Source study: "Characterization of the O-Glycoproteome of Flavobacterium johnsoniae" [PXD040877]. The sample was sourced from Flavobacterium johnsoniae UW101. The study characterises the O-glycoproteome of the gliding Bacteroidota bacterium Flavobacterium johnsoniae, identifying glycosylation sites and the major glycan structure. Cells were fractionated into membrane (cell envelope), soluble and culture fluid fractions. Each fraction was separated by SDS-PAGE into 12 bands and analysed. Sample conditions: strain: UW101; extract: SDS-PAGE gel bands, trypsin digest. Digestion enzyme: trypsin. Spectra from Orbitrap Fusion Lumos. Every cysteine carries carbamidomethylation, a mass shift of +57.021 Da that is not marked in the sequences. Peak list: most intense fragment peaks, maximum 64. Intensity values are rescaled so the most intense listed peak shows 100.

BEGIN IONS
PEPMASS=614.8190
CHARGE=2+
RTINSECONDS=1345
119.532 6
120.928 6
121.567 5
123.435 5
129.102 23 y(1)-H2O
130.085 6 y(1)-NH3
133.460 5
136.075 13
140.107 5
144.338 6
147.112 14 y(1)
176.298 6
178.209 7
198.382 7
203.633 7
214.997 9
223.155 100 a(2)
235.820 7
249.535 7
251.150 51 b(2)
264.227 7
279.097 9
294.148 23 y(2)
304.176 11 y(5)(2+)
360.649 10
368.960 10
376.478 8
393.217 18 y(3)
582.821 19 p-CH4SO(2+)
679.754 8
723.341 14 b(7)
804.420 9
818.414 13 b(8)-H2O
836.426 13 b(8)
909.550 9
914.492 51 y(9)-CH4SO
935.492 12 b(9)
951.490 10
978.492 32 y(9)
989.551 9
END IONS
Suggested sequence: HIAENGTIVM(+15.99)K
Confidence in the match: 99%
Calculated mass: 1227.6282 Da
Cleavages seen: 6 of 10
Source protein: Polyphosphate kinase-2-related domain-containing protein (Fjoh_5030, A5F9T8)
Taxon: Flavobacterium johnsoniae
Measured neutral mass: 1227.623 Da
Residues whose order the peaks leave open: H1-I2, A3-G6